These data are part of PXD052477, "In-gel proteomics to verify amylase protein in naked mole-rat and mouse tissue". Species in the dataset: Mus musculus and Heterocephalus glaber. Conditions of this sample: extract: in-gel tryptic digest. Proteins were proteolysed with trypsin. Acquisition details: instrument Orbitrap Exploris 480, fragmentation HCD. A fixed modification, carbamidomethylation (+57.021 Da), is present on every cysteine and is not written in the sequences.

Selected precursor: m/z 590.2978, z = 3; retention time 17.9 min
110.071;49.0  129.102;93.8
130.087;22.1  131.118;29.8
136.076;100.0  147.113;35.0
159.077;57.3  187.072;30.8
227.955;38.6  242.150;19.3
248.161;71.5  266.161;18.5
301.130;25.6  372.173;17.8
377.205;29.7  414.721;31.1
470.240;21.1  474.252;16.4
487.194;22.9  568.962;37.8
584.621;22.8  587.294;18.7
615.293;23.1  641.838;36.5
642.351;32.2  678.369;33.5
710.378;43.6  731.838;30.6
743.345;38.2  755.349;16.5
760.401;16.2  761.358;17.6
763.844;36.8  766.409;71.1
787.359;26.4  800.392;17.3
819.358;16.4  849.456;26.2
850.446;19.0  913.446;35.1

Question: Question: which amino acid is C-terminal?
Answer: Lysine, written K.

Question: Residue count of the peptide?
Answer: It contains 15 residues.

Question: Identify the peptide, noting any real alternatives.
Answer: DAYHKQIM[+15.9949]GGFKETK 99%

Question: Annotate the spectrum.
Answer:
  110.071 Imm-H
  129.102 y1-H2O
  130.087 y1-NH3
  136.076 Imm-Y
  147.113 y1
  159.077 a2
  187.072 b2
  242.150 int(QI)
  248.161 y2
  266.161 int(HK)
  301.130 int(YH)
  372.173 b6++
  377.205 y3
  487.194 b4
  568.962 precursor-CH4SO+++
  584.621 precursor-NH3+++
  587.294 a5
  615.293 b5
  641.838 y11++
  710.378 y12++
  743.345 b6
  761.358 b13++
  766.409 y7
  913.446 y8

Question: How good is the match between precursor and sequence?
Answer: We calculate m/z 590.2944, so the error is +5.7 ppm.

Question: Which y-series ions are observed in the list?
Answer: y1, y2, y3, y7, y8, y11 and y12.

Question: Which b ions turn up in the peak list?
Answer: b2, b4, b5, b6 and b13.

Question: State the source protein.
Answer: Protein kinase C and casein kinase substrate in neurons protein 1 (Pacsin1, Q61644, Mus musculus), residues 116 to 130 (shared; other genes: 2).